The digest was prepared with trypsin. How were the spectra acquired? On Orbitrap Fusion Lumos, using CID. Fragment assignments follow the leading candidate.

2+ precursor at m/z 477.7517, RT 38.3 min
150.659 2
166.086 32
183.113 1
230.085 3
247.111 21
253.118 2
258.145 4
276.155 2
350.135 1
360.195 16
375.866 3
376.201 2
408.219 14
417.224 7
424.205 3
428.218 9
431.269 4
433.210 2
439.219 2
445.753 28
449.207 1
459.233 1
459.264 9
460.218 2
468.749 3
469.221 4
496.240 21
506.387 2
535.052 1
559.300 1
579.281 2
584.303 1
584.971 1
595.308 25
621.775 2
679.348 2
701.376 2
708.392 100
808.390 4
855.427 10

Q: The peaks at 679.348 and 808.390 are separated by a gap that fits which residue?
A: The step is 129.042; glutamate (E) has residue mass 129.043 and matches it.

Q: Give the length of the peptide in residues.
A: The peptide is 8 residues long.

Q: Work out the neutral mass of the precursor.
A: Using (m/z − 1.00728) × 2, the mass is 953.489 Da.

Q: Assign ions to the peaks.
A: 183.113 b2-CH4SO | 247.111 b2 | 258.145 y2-H2O | 276.155 y2 | 350.135 int GYE | 360.195 b3 | 428.218 y7 2+ | 431.269 a4 | 439.219 y3 | 445.753 precursor-CH4SO 2+ | 449.207 int VGYE | 459.264 b4 | 468.749 precursor-H2O 2+ | 496.240 y4 | 595.308 y5 | 679.348 b6 | 708.392 y6 | 808.390 b7 | 855.427 y7

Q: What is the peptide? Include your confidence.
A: VM[+15.9949]LVGYEK (very strong, 99%)

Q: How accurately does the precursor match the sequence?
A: Against the calculated m/z of 477.7519, the error is -0.4 ppm.